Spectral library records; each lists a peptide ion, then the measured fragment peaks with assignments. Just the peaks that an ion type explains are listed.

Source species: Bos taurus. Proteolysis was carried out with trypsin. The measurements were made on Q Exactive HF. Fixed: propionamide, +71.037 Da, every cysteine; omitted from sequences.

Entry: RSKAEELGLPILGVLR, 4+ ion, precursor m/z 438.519
143.118 <0.044> (int(LG-CO))
158.092 <0.021> (y1-NH3)
171.113 <0.040> (int(LG))
175.119 <0.204> (y1)
183.149 <0.165> (int(LP-CO))
211.144 <0.049> (int(LP))
244.140 <0.023> (b2)
270.181 <0.049> (int(LGV))
271.176 <0.108> (y2-NH3)
279.192 <0.050> (y5++)
288.204 <0.120> (y2)
300.155 <0.016> (int(ELG))
351.183 <0.028> (b6++)
361.204 <0.022> (b10+++)
372.232 <0.014> (b3)
384.261 <0.028> (y7++)
387.272 <0.087> (y3)
407.725 <0.064> (b7++)
427.225 <0.027> (b8-H2O++)
436.235 <0.161> (b8++)
444.293 <1.000> (y4)
483.771 <0.158> (b9-H2O++)
492.777 <0.669> (b9++)
532.300 <0.021> (b10-H2O++)
540.347 <0.031> (y5-NH3)
541.302 <0.207> (b10++)
557.377 <0.785> (y5)
572.316 <0.064> (b5)
597.845 <0.058> (b11++)
670.462 <0.074> (y6)
701.358 <0.054> (b6)
814.438 <0.049> (b7)
871.460 <0.180> (b8)
956.552 <0.033> (a9)
984.545 <0.090> (b9)
Reliability: 0.99

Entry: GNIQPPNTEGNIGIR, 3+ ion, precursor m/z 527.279
144.077 <0.016> (a2)
155.045 <0.100> (b2-NH3)
158.093 <0.024> (y1-NH3)
167.118 <0.016> (int(PP-CO))
172.072 <0.654> (b2)
175.119 <0.110> (y1)
184.108 <0.026> (int(PN-CO))
195.113 <0.037> (int(PP))
200.139 <0.026> (int(NI-CO))
203.103 <0.019> (int(TE-CO))
212.103 <0.089> (int(PN))
228.133 <0.014> (int(NI))
231.098 <0.016> (int(TE))
242.150 <0.201> (int(IQ))
257.161 <0.168> (a3)
268.129 <0.059> (b3-NH3)
271.178 <0.016> (y2-NH3)
285.156 <0.394> (b3)
288.202 <0.023> (y2)
295.141 <0.024> (int(PNT-H2O))
309.156 <0.114> (int(PPN))
313.150 <0.037> (int(PNT))
328.197 <0.032> (y3-NH3)
345.225 <0.301> (y3)
395.208 <0.014> (b4-H2O)
396.189 <0.041> (b4-NH3)
410.201 <0.063> (int(PPNT))
413.214 <0.042> (b4)
458.308 <0.093> (y4)
478.744 <0.015> (y9-NH3++)
493.236 <0.026> (b5-NH3)
535.783 <0.218> (y10++)
539.245 <0.070> (int(PPNTE))
572.352 <0.056> (y5)
575.303 <0.237> (y11-H2O++)
575.802 <0.249> (y11-NH3++)
584.309 <1.000> (y11++)
612.346 <0.034> (y6-NH3)
629.372 <0.556> (y6)
639.337 <0.047> (y12-H2O++)
758.413 <0.155> (y7)
822.407 <0.019> (b8)
841.453 <0.027> (y8-H2O)
859.460 <0.116> (y8)
973.507 <0.119> (y9)
1052.555 <0.031> (y10-H2O)
1070.559 <0.136> (y10)
Reliability: 0.99

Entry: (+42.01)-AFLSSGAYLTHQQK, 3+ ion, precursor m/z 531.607
114.055 <0.035> (b1)
120.081 <1.000> (Imm-F)
129.102 <0.050> (y1-H2O)
130.086 <0.025> (y1-NH3)
136.076 <0.072> (Imm-Y)
145.061 <0.032> (int(SG))
147.076 <0.026> (int(SS-CO))
147.113 <0.057> (y1)
157.060 <0.020> (int(SS-H2O))
175.071 <0.035> (int(SS))
201.123 <0.040> (int(LS))
214.082 <0.048> (int(SSG-H2O))
216.097 <0.022> (int(SGA))
232.092 <0.081> (int(SSG))
261.124 <0.273> (b2)
292.128 <0.025> (int(GAY))
303.129 <0.048> (int(SSGA))
346.211 <0.023> (a3)
374.205 <0.034> (b3)
385.219 <0.048> (y3-H2O)
403.229 <0.046> (y3)
459.244 <0.026> (y7++)
494.766 <0.027> (y8++)
523.274 <0.085> (y9++)
540.288 <0.076> (y4)
566.789 <0.090> (y10++)
567.290 <0.099> (y10++ iso1)
601.302 <0.025> (y11-H2O++)
601.800 <0.045> (y11-NH3++)
610.305 <0.260> (y11++)
641.333 <0.144> (y5)
666.847 <0.032> (y12++)
754.413 <0.109> (y6)
917.484 <0.122> (y7)
1045.552 <0.037> (y9)
Reliability: 0.99

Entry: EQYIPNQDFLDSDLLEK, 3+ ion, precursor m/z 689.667
147.113 <0.160> (y1)
240.098 <0.356> (b2-H2O)
258.109 <0.333> (b2)
258.142 <0.101> (y2-H2O)
276.155 <0.191> (y2)
316.152 <0.076> (int(LDS))
318.092 <0.091> (int(DSD))
340.162 <0.256> (int(PNQ))
358.133 <0.071> (int(NQD))
389.239 <0.294> (y3)
403.161 <0.726> (b3-H2O)
431.177 <0.107> (int(LDSD))
455.189 <1.000> (int(PNQD))
488.251 <0.132> (int(YIPN))
502.326 <0.187> (y4)
506.260 <0.091> (a4)
534.255 <0.182> (b4)
602.254 <0.123> (int(PNQDF))
704.380 <0.365> (y6)
819.409 <0.743> (y7)
932.493 <0.491> (y8)
1079.560 <0.319> (y9)
1194.595 <0.344> (y10)
Reliability: 0.99

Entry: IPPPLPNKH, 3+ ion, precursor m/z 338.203
84.081 <0.052> (Imm-K-NH3)
86.097 <1.000> (Imm-L/I)
110.071 <0.124> (Imm-H)
156.077 <0.533> (y1)
167.118 <0.035> (int(PP-CO))
183.149 <0.185> (a2)
195.113 <0.068> (int(PP))
211.144 <0.096> (b2)
212.103 <0.050> (int(PN))
239.623 <0.010> (y4-NH3++)
243.145 <0.018> (int(NK))
248.137 <0.065> (y4++)
284.172 <0.021> (y2)
292.165 <0.012> (int(PPP))
300.507 <0.168> (y8+++)
308.195 <0.068> (b3)
325.187 <0.010> (int(LPN))
340.197 <0.145> (int(PNK))
353.204 <0.067> (y6++)
377.255 <0.040> (a4)
393.221 <0.019> (y7-NH3++)
398.215 <0.025> (y3)
401.732 <0.384> (y7++)
405.249 <0.118> (b4)
450.256 <0.050> (y8++)
478.244 <0.012> (y4-NH3)
495.267 <0.186> (y4)
519.288 <0.015> (int(PPLPN))
550.332 <0.029> (int(PLPNK))
608.348 <0.023> (y5)
647.385 <0.138> (int(PPLPNK))
705.402 <0.071> (y6)
802.453 <0.030> (y7)
Reliability: 0.99